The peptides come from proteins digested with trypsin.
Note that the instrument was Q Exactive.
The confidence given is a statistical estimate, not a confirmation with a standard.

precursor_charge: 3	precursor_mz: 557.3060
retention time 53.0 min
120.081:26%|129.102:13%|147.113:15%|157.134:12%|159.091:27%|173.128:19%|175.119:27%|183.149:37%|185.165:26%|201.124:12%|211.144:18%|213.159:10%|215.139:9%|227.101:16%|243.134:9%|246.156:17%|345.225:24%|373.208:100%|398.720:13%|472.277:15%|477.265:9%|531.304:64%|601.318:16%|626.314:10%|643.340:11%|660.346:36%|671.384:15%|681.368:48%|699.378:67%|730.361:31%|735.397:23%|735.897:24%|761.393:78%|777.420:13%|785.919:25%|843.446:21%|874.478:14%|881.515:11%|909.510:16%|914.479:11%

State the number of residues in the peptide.
The peptide has 15 residues.

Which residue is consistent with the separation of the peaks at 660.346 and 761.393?
Observed 101.047, residue mass 101.048, matched to threonine (T).

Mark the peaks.
175.119 y1 +R | 246.156 y2 +A | 345.225 y3 +V | 531.304 y4 +W | 660.346 y5 +E | 761.393 y6 +T | 874.478 y7 +L | 735.397 y13 2+ | 785.919 y14 2+ +T | 201.124 b2 +VT | 699.378 b7 | 398.720 b8 2+ +P | 909.510 b9 +L | 477.265 y8-H2O 2+ | 681.368 b7-H2O | 173.128 a2 | 671.384 a7 | 881.515 a9 | 183.149 internal PL-CO | 211.144 internal PL | 215.139 internal LT | 159.091 imm W | 735.897 y13 2+ isotope

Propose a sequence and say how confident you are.
VTSRPASPLTEWVAR
Confidence: very strong
Also possible: none close

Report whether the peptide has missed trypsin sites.
Zero.

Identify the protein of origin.
AB hydrolase-1 domain-containing protein (DKC2_0322, A0AAQ2U2I1), residues 114 to 128; it is shared, with other genes numbering 5.